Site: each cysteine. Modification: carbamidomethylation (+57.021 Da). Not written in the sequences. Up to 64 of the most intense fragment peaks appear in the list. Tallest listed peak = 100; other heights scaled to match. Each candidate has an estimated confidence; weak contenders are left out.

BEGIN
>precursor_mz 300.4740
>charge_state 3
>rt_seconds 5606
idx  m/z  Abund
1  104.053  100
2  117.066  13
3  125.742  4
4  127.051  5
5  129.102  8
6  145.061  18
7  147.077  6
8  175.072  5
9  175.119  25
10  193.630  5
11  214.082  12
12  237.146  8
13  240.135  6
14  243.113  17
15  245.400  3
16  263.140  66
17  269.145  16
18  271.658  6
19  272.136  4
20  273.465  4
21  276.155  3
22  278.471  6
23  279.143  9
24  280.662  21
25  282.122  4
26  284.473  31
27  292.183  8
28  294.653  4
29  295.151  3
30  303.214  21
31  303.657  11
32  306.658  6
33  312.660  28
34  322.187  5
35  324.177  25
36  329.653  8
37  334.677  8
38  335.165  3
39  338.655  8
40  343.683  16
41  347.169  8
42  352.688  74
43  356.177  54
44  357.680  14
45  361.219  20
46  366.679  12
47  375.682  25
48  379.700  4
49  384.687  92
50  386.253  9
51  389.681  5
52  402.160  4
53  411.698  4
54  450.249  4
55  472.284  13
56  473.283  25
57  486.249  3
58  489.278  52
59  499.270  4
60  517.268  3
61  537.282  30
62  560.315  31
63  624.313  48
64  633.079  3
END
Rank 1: MGSSSM[Oxidation]KR
Confidence: confident, 99%
Modifications: oxidation on M6 | Mass error: +0.1 ppm | Intensity explained: 64% | From protein: Bile salt-activated lipase (CEL, P19835) | Residues: 525-532 | Organism: Homo sapiens | Observed mass: 898.400 Da
Peak annotations: 104.053 [imm M], 117.066 [internal GS-CO], 127.051 [internal GS-H2O], 145.061 [internal GS], 147.077 [internal SS-CO], 175.072 [internal SS], 175.119 [y1], 237.146 [y4-CH4SO++], 269.145 [y4++], 279.143 [prec-CH4SO+++], 280.662 [y5-CH4SO++], 303.214 [y2], 303.657 [y5-H2O++], 312.660 [y5++], 324.177 [y6-CH4SO++], 347.169 [y6-H2O++], 352.688 [y7-CH4SO++], 356.177 [y6++], 375.682 [y7-H2O++], 384.687 [y7++], 386.253 [y3-CH4SO], 450.249 [y3], 473.283 [y4-CH4SO], 537.282 [y4], 560.315 [y5-CH4SO], 624.313 [y5]

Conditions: Sample source (organism): Homo sapiens. The peptides come from proteins digested with trypsin. Fragmentation method: HCD.